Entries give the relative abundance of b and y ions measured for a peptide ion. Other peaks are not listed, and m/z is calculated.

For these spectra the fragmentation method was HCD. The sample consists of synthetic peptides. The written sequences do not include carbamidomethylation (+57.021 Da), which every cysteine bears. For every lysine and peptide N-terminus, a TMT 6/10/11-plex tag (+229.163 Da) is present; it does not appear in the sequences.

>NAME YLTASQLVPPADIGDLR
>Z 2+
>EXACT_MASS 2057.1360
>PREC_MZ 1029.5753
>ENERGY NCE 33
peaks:
175.1190 [8] = y1, 288.2030 [82] = y2, 393.2336 [22] = b1, 506.3176 [21] = b2, 573.3355 [51] = y5, 607.3653 [20] = b3,
678.4024 [20] = b4, 765.4344 [10] = b5, 893.4930 [34] = b6, 953.5051 [100] = y9, 1006.5771 [52] = b7, 1052.5735 [15] = y10,
1105.6455 [76] = b8, 1165.6576 [6] = y11, 1380.7482 [13] = y13, 1451.7853 [9] = y14, 1552.8330 [7] = y15, 1665.9170 [6] = y16

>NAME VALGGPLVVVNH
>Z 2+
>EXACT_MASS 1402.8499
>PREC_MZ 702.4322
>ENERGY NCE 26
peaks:
156.0768 [83] = y1, 270.1197 [100] = y2, 329.2386 [16] = b1, 369.1881 [50] = y3, 400.2757 [9] = b2, 468.2565 [28] = y4,
513.3598 [14] = b3, 567.3250 [5] = y5, 570.3813 [5] = b4, 627.4027 [11] = b5, 777.4617 [2] = y7, 834.4832 [1] = y8,
837.5396 [22] = b7, 891.5047 [5] = y9, 936.6080 [36] = b8, 1004.5887 [3] = y10, 1035.6764 [39] = b9, 1075.6259 [5] = y11,
1134.7448 [43] = b10, 1248.7877 [28] = b11

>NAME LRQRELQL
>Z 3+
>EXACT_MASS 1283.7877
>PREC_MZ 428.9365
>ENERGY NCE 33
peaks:
132.1019 [51] = y1, 250.1813 [20] = b2^2+, 260.1605 [6] = y2, 314.2106 [3] = b3^2+, 343.2543 [6] = b1, 456.7825 [49] = b5^2+,
471.7776 [14] = y7^2+, 513.3245 [100] = b6^2+, 577.3538 [26] = b7^2+, 658.3882 [3] = y5, 786.4468 [6] = y6

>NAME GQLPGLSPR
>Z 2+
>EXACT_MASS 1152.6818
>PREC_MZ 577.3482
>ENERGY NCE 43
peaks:
175.1190 [36] = y1, 272.1717 [33] = y2, 287.1917 [31] = b1, 313.6847 [1] = y6^2+, 359.2037 [9] = y3, 415.2502 [100] = b2,
472.2878 [3] = y4, 528.3343 [65] = b3, 625.3871 [3] = b4, 626.3621 [32] = y6, 682.4086 [40] = b5, 739.4461 [7] = y7,
795.4926 [10] = b6, 867.5047 [3] = y8, 882.5247 [6] = b7

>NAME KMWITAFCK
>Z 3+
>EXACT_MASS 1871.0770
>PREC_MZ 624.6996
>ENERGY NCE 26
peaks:
268.6568 [5] = y2^2+, 294.2177 [6] = b1^2+, 342.1910 [12] = y3^2+, 359.7379 [12] = b2^2+, 376.2757 [15] = y1, 377.7096 [3] = y4^2+,
428.2334 [6] = y5^2+, 452.7776 [53] = b3^2+, 484.7755 [3] = y6^2+, 509.3196 [100] = b4^2+, 536.3064 [41] = y2, 559.8434 [64] = b5^2+,
587.4281 [2] = b1, 595.3620 [87] = b6^2+, 668.8962 [44] = b7^2+, 683.3748 [46] = y3, 718.4686 [2] = b2, 748.9116 [11] = b8^2+,
754.4119 [30] = y4, 855.4596 [56] = y5, 904.5479 [4] = b3, 968.5436 [14] = y6, 1017.6320 [7] = b4, 1118.6797 [2] = b5,
1154.6229 [4] = y7, 1189.7168 [2] = b6, 1285.6635 [2] = y8